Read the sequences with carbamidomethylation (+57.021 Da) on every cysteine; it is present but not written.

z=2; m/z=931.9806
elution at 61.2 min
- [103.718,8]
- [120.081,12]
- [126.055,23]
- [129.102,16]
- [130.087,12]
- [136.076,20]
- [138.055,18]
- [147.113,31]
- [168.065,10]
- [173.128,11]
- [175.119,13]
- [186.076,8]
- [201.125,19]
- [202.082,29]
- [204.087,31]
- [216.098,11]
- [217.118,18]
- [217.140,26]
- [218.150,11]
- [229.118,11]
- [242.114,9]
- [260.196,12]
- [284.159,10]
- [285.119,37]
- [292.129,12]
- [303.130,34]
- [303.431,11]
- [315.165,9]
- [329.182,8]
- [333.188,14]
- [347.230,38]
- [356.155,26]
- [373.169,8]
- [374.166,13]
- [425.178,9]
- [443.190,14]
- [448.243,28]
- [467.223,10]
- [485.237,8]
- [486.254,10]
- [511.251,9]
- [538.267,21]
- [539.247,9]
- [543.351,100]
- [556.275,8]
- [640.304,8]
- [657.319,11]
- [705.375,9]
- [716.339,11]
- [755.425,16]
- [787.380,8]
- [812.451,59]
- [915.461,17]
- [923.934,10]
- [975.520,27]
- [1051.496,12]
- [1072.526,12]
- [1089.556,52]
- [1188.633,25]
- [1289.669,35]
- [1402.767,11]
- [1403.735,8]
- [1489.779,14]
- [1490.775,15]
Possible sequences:
1. SNTASLTVNYGPDPVSIK (0.99)
PTMs: none
Formula: C81H131N21O29
Protein: Cell adhesion molecule CEACAM20 (Ceacam20, Q9D2Z1)
Location: 131-148
Taxon: Mus musculus
Observed mass: 1861.947 Da
Assignments: y1+ (147.113); y2+ (260.196); y3+ (347.230); y5+ (543.351); y7+ (755.425); y8+ (812.451); y9+ (975.520); y10+ (1089.556); y11+ (1188.633); y12+ (1289.669); y13+ (1402.767); y14+ (1489.779); b2+ (202.082); b3+ (303.130); b4+ (374.166); b10+ (1051.496); y1-H2O+ (129.102); y1-NH3+ (130.087); y10-NH3+ (1072.526); b3-H2O+ (285.119); b4-H2O+ (356.155); b5-H2O+ (443.190); b6-H2O+ (556.275); b7-H2O+ (657.319); SL-CO internal (173.128); SL internal (201.125); NT internal (216.098); PVS internal (284.159); TVN internal (315.165); Y immonium (136.076); y14+ 13C (1490.775)

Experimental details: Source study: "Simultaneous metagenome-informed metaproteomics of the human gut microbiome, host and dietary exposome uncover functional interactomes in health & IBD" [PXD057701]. The study's record names Homo sapiens and Mus musculus. Proteolytic enzyme: trypsin. MS2 fragmentation method: HCD.